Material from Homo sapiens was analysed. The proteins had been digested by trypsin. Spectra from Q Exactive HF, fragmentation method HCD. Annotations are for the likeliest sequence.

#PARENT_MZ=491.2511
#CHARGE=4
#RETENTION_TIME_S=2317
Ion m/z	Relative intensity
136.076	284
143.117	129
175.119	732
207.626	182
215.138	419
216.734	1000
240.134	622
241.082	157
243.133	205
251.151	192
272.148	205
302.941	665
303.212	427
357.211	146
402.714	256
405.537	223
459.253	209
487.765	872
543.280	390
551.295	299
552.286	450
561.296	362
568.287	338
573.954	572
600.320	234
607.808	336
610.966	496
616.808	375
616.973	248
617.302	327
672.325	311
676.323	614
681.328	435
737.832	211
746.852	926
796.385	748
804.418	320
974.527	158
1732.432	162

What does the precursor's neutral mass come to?
Take the m/z, subtract 1.00728, multiply what remains by 4, and you get 1960.975 Da.

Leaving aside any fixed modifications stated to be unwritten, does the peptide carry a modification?
Nope.

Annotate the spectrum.
  175.119 y1
  303.212 y2
  561.296 y4
  676.323 y5
  804.418 y6
  402.714 y6²⁺
  459.253 y7²⁺
  974.527 y8
  487.765 y8²⁺
  552.286 y9²⁺
  616.808 y10²⁺
  681.328 y11²⁺
  746.852 y12²⁺
  796.385 y13²⁺
  573.954 y14³⁺
  616.973 y15³⁺
  243.133 b2
  207.626 y3-H2O²⁺
  543.280 y4-H2O
  272.148 y4-H2O²⁺
  607.808 y10-H2O²⁺
  672.325 y11-H2O²⁺
  215.138 a2
  357.211 internal EKV
  617.302 y15³⁺ isotope

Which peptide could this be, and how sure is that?
LEKVMEEEGLKDEEKR (99%)

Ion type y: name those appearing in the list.
y1, y2, y4, y5, y6, y7, y8, y9, y10, y11, y12, y13, y14 and y15.

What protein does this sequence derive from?
Serine/threonine-protein kinase 38 (STK38, Q15208), residues 48 to 63.

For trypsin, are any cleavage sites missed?
After K3, K11 and K15; 3 in total.

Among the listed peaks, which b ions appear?
b2.